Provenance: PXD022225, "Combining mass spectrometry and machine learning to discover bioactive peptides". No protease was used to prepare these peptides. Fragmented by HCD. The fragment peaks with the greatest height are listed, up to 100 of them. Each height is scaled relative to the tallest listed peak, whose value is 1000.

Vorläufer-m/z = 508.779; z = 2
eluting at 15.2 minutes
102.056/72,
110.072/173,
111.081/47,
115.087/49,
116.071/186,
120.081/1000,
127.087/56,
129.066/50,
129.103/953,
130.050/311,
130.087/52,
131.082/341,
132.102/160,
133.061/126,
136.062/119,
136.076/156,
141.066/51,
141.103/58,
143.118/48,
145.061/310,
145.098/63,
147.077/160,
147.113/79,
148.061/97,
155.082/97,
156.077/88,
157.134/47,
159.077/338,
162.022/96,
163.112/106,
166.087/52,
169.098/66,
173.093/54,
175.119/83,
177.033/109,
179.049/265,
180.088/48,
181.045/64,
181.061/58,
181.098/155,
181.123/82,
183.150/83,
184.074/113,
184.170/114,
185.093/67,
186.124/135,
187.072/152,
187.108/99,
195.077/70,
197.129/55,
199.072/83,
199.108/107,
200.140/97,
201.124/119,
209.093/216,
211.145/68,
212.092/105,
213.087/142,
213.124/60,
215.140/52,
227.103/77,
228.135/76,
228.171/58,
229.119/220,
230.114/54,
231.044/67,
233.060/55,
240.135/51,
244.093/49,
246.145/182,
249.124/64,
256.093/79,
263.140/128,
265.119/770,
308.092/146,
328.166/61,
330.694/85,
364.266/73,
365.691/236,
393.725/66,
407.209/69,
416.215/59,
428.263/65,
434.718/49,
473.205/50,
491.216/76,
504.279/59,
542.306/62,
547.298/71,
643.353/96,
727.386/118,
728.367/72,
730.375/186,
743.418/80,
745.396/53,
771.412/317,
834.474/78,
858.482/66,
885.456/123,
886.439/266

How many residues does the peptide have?
It contains 9 residues.

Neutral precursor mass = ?
1015.543 Da = 2 × (m/z − 1.00728).

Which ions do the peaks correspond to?
mz,ion
132.102,y1 +L
246.145,y2 +N
745.396,y6
858.482,y7 +I
159.077,b2 +SA
428.263,b4 +IR
542.306,b5 +N
643.353,b6 +T
771.412,b7 +Q
885.456,b8 +N
228.135,y2-H2O
229.119,y2-NH3
727.386,y6-H2O
728.367,y6-NH3
141.066,b2-H2O
434.718,b8-NH3++
131.082,a2
743.418,a7

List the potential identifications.
SAIRNTQNL
Chance of being right: 99%